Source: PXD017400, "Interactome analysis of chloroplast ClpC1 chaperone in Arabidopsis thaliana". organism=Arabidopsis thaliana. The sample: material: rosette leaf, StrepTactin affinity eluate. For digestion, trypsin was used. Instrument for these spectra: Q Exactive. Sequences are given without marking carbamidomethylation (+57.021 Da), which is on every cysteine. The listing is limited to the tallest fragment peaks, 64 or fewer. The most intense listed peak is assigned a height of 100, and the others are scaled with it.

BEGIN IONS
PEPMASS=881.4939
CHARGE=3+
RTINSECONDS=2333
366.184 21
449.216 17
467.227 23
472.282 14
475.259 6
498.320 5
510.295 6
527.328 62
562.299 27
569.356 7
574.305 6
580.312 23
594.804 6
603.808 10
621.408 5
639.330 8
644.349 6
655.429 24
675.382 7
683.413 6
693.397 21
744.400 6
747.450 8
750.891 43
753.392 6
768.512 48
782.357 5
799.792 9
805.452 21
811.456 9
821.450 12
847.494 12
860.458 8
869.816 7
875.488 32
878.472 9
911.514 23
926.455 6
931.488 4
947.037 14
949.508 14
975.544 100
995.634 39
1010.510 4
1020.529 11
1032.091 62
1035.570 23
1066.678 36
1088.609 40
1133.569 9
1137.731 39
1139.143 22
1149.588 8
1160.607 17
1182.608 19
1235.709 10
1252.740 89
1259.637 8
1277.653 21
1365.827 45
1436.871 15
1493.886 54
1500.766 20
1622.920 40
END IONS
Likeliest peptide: EVHTLIGAGAAEGAIDAANILKPALAR 99%
PTMs: none
Calculated monoisotopic mass: 2641.4551 Da
Precursor mass error: +1.8 ppm
Explained intensity: 84%
Measured neutral mass: 2641.460 Da
Cleavage: one end was not made by the enzyme
Fragment assignments: 527.33 y5; 655.43 y6; 768.51 y7; 995.63 y9; 498.32 y9++; 1066.68 y10; 1137.73 y11; 569.36 y11++; 1252.74 y12; 1365.83 y13; 683.41 y13++; 1436.87 y14; 1493.89 y15; 747.45 y15++; 1622.92 y16; 847.49 y17++; 911.51 y19++; 947.04 y20++; 975.54 y21++; 1032.09 y22++; 1088.61 y23++; 1139.14 y24++; 805.45 y25+++; 366.18 b3; 467.23 b4; 580.31 b5; 693.40 b6; 821.45 b8; 878.47 b9; 949.51 b10; 475.26 b10++; 1020.53 b11; 1149.59 b12; 603.81 b13++; 1277.65 b14; 639.33 b14++; 753.39 b16++; 510.30 y5-NH3; 1235.71 y12-NH3; 449.22 b4-H2O; 562.30 b5-H2O; 675.38 b6-H2O; 860.46 b9-H2O; 931.49 b10-H2O; 594.80 b13-H2O++; 1259.64 b14-H2O; 875.49 p-H2O+++